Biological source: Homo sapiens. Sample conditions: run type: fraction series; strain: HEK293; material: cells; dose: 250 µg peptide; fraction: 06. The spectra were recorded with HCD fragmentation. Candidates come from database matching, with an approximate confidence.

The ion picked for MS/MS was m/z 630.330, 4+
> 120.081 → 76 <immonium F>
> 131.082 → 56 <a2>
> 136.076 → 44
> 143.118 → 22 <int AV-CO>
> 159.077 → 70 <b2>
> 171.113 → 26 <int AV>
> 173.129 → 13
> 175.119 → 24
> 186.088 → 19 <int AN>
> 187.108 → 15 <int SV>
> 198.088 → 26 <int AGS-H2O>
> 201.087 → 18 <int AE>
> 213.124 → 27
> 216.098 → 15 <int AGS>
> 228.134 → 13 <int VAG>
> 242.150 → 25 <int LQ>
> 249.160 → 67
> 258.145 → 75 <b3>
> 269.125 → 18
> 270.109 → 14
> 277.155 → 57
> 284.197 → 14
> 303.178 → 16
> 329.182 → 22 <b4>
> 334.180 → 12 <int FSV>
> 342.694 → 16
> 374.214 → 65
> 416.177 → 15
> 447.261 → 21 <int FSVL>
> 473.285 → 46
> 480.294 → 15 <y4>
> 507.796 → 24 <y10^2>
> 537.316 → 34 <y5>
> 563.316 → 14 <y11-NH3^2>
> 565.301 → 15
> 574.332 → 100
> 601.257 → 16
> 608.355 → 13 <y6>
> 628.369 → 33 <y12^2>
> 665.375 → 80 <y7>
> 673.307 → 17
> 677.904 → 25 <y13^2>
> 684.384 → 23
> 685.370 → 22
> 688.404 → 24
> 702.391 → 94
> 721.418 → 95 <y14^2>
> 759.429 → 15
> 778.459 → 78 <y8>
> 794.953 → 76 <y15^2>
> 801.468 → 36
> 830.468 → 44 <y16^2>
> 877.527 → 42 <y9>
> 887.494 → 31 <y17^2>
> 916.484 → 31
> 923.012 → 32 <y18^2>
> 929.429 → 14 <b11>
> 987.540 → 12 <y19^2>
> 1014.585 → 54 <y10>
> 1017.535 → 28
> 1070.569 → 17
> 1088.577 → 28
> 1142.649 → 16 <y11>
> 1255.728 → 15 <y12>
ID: SAVAGSAEANAFSVLQHVLGAGPHVK via the M+1 peak
Match confidence: 85%
Mods: none
Formula: C111H177N33O34
Taxon: Homo sapiens